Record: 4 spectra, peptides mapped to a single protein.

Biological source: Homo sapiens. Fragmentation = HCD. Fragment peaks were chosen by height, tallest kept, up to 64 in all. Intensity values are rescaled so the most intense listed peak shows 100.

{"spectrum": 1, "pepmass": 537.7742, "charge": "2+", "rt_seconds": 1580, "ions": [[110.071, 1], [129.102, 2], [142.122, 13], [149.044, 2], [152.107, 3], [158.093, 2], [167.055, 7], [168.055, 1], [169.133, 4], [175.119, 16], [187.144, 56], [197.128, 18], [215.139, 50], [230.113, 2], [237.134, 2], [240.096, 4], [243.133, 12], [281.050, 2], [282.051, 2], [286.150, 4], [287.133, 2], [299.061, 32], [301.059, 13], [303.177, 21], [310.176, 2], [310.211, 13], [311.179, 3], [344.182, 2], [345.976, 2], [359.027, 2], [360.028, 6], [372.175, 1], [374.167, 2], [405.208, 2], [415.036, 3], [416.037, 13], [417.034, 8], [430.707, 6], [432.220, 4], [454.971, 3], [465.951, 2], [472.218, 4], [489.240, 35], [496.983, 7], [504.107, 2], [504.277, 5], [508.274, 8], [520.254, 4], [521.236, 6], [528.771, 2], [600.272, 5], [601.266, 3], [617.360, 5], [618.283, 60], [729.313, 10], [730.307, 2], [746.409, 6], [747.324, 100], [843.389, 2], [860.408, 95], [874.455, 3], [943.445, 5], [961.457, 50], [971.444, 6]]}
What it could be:
- ITIEEGEQR (confident, 99%)
Peak identities:
158.093	y1-NH3
175.119	y1
187.144	a2
197.128	b2-H2O
215.139	b2
243.133	int. IE
286.150	y2-NH3
303.177	y2
310.211	b3-H2O
344.182	int. TIE
372.175	int. IEE
374.167	y6++
430.707	y7++
432.220	y3
472.218	y4-NH3
489.240	y4
528.771	precursor-H2O++
600.272	y5-H2O
618.283	y5
729.313	y6-H2O
747.324	y6
843.389	y7-NH3
860.408	y7
943.445	y8-H2O
961.457	y8

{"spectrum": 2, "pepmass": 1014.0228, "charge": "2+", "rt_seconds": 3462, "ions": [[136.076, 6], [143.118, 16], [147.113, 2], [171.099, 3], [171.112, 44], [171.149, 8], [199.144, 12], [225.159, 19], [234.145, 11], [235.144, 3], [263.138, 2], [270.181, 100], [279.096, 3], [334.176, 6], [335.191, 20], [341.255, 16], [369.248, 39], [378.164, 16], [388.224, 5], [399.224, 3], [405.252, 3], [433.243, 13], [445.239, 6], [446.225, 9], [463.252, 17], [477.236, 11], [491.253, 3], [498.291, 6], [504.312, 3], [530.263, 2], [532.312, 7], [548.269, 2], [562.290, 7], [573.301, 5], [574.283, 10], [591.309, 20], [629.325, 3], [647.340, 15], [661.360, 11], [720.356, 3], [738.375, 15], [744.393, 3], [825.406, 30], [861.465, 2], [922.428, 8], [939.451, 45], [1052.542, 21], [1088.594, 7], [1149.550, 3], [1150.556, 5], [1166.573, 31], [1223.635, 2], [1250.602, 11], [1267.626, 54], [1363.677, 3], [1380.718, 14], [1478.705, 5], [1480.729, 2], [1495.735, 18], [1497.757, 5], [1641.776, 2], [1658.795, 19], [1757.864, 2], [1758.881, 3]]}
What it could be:
- AVVVYDITNLNSFQQTSK (confident, 99%)
Peak identities:
136.076	immonium Y
143.118	a2
147.113	y1
171.112	b2
171.149	int. VV-CO
199.144	int. VV
234.145	y2
235.144	int. VY-CO
263.138	int. VY
270.181	b3
279.096	int. YD
335.191	y3
341.255	a4
369.248	b4
378.164	int. VYD
445.239	y4-H2O
446.225	y4-NH3
463.252	y4
477.236	int. VVYD
532.312	b5
573.301	y5-H2O
574.283	y5-NH3
591.309	y5
629.325	b6-H2O
647.340	b6
738.375	y6
825.406	y7
861.465	b8
922.428	y8-NH3
939.451	y8
1052.542	y9
1088.594	b10
1149.550	y10-NH3
1166.573	y10
1250.602	y11-NH3
1267.626	y11
1363.677	y12-NH3
1380.718	y12
1478.705	y13-NH3
1495.735	y13
1641.776	y14-NH3
1658.795	y14
1757.864	y15
1758.881	y15 isotope

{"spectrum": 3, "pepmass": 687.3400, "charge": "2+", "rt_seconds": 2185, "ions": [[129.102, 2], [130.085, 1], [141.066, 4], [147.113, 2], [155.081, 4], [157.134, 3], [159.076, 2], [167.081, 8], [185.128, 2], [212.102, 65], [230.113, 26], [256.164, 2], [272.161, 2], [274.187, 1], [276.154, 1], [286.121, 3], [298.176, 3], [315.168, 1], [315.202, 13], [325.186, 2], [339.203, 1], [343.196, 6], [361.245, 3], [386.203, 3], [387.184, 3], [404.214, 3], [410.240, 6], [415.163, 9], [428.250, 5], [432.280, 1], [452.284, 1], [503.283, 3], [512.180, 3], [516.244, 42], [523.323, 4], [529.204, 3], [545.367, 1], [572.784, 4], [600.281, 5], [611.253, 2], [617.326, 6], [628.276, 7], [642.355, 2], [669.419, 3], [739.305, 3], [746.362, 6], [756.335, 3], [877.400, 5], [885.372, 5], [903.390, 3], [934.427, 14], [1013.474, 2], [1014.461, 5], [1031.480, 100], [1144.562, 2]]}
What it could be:
- ASALPGMENVQEK (confident, 99%)
Peak identities:
129.102	y1-H2O
130.085	y1-NH3
141.066	b2-H2O
147.113	y1
155.081	int. PG
157.134	int. AL-CO
159.076	b2
185.128	int. AL
212.102	b3-H2O
230.113	b3
272.161	int. SAL
276.154	y2
286.121	int. PGM
315.202	a4
325.186	b4-H2O
339.203	int. ALPG
343.196	b4
386.203	y3-H2O
387.184	y3-NH3
404.214	y3
415.163	int. PGME
503.283	y4
516.244	y9++
529.204	int. PGMEN
572.784	y10++
617.326	y5
628.276	int. PGMENV
746.362	y6
877.400	y7
934.427	y8
1013.474	y9-H2O
1014.461	y9-NH3
1031.480	y9
1144.562	y10

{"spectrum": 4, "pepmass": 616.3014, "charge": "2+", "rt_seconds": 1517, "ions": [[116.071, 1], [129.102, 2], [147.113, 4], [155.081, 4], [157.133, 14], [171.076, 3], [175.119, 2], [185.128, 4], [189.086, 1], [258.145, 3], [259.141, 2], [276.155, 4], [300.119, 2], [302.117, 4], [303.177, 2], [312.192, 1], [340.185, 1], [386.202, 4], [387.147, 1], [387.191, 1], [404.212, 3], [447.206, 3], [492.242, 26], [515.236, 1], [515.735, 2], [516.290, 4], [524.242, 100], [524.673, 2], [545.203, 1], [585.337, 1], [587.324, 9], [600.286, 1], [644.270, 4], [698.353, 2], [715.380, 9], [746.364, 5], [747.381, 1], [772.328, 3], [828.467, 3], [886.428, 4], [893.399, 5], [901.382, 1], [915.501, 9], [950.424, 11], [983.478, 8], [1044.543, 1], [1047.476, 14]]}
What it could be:
- ALPGM(+15.99)ENVQEK (confident, 99%)
Peak identities:
129.102	y1-H2O
147.113	y1
155.081	int. PG
157.133	a2
185.128	b2
258.145	y2-H2O
276.155	y2
302.117	int. PGM(+15.99)
386.202	y3-H2O
387.191	y3-NH3
404.212	y3
447.206	y7++
492.242	y9-CH4SO++
515.236	y9-H2O++
524.242	y9++
545.203	int. PGM(+15.99)EN
644.270	int. PGM(+15.99)ENV
746.364	y6
886.428	y8-CH4SO
893.399	y7
950.424	y8
983.478	y9-CH4SO
1047.476	y9

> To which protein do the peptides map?
Ras-related protein Rab-6B (RAB6B, Q9NRW1).

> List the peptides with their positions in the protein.
AVVVYDITNLNSFQQTSK (89-106), ITIEEGEQR (136-144), ASALPGMENVQEK (171-183), ALPGMENVQEK (173-183).

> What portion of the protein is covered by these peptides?
Together they cover 40 out of 208 residues (19%).